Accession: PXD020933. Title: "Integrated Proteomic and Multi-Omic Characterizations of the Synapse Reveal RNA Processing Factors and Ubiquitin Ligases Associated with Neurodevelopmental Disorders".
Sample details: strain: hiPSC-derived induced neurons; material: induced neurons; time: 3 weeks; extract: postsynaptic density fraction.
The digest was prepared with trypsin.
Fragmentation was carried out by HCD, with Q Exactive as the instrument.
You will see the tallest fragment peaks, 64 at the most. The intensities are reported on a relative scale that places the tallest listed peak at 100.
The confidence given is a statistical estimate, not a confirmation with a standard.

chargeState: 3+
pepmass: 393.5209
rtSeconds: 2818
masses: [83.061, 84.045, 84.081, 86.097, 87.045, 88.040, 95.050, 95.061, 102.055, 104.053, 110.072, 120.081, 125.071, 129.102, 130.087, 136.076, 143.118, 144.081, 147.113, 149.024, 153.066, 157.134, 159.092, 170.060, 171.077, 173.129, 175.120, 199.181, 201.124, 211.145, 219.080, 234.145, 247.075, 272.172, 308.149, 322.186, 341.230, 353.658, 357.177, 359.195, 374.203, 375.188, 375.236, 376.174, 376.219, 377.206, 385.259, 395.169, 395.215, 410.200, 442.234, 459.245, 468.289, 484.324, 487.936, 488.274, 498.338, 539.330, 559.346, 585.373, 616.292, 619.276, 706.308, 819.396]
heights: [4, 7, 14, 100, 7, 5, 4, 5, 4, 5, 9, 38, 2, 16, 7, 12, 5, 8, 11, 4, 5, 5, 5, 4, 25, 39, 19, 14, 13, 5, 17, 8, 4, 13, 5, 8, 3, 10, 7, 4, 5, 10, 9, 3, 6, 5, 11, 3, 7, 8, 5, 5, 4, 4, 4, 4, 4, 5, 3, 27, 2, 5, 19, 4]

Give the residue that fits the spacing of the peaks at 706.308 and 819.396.
Observed difference: 113.088. Matching residue: leucine or isoleucine (L/I). Residue mass: 113.084.

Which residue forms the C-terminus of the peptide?
Residue: arginine (R).

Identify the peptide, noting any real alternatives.
DMLLSC(cam)HFR, 99%

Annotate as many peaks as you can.
86.097: imm(L/I)
88.040: a1
104.053: imm(M)
110.072: imm(H)
120.081: imm(F)
175.120: y1
219.080: a2
247.075: b2
322.186: y2
353.658: y5^2
410.200: y6^2
459.245: y3
619.276: y4
706.308: y5
819.396: y6

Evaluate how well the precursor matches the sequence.
That is an error of +3.1 ppm, since the calculated m/z is 393.5197.

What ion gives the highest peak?
Ion: imm(L/I). m/z: 86.097. Corresponds to the immonium ion of leucine or isoleucine.

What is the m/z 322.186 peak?
You are looking at y2 at m/z 322.186, which corresponds to the last 2 residues (FR), charge 1+.